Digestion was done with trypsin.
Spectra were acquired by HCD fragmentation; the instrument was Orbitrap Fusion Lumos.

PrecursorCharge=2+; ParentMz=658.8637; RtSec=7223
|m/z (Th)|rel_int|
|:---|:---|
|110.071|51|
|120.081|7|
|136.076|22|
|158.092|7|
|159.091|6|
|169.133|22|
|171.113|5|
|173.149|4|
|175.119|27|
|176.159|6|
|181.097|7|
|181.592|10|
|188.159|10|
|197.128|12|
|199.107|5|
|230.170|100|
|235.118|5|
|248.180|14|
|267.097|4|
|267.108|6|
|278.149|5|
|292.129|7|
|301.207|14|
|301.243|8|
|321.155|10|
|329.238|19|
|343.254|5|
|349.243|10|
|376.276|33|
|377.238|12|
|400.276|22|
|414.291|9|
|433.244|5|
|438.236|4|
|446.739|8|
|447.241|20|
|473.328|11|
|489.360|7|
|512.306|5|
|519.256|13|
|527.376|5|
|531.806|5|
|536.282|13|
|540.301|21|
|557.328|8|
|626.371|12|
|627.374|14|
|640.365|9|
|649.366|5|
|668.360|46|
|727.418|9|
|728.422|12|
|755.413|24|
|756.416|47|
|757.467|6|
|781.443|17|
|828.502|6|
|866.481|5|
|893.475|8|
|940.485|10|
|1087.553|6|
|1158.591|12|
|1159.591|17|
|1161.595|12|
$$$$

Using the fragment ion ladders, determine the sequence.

Precursor at m/z 658.8637 and 2+, hence neutral mass 1315.713 Da.

Take water plus a proton (19.018) as the start and read the y series from the C-terminus:
y1 175.119: +156.101 = R
y 536.282: +361.163 = a stretch of undetermined residues
y 649.366: +113.084 = L/I
y 940.485: +291.119 = possibly Q + Y (order not shown)
Step from the final y ion to the whole peptide (MH+): 376.24 = F with the terminal +229.16

The b ladder begins at 1.007 (a proton) and is read from the N-terminus:
b1 377.238: +376.231 = F with the terminal +229.16
b2 540.301: +163.063 = Y
b3 668.360: +128.059 = Q
b4 781.443: +113.083 = L/I

Together the steps give [TMT6plex]-FYQL[361.163]R, with each open stretch written as its mass. I and L are not distinguished.

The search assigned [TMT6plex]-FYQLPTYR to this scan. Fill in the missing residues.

- PTY: calculated 361.164, observed 361.163
Whole peptide: calculated 1315.713 Da, measured 1315.713.

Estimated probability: 99%
Labelled peaks: 230.170: tag ion | 668.360: b3 | 175.119: y1 | 136.076: Y immonium | 540.301: b2 | 781.443: b4 | 519.256: y4-NH3 | 536.282: y4 | 377.238: b1 | 349.243: a1 | 940.485: y7 | 321.155: y2-NH3 | 640.365: a3 | 120.081: F immonium | 158.092: y1-NH3 | 649.366: y5 | 512.306: a2